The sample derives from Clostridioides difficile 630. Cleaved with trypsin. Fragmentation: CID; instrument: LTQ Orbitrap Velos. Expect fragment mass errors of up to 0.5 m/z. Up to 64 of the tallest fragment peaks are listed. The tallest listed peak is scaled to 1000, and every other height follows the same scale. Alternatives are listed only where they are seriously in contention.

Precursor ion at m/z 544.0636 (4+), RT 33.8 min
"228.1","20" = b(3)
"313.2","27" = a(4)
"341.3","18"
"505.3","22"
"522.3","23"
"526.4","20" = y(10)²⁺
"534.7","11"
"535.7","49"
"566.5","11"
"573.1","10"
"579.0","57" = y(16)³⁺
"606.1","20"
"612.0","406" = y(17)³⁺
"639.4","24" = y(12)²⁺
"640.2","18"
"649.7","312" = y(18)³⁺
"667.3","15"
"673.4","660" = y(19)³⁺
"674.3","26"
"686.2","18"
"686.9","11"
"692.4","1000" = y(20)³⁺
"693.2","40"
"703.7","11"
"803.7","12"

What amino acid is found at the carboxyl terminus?
Lysine, K.

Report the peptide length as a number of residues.
21 amino acid residues.

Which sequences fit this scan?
{"VGAIVQTVKPEQTQKPAPPGK": 0.99}

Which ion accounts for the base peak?
The peak at m/z 692.4 comes from y(20)³⁺, that is, the last 20 residues (GAIVQTVKPEQTQKPAPPGK), charge 3+.

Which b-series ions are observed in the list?
b3.

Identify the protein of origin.
Transglutaminase-like domain-containing protein (CD630_30430, Q184N0), residues 193 to 213.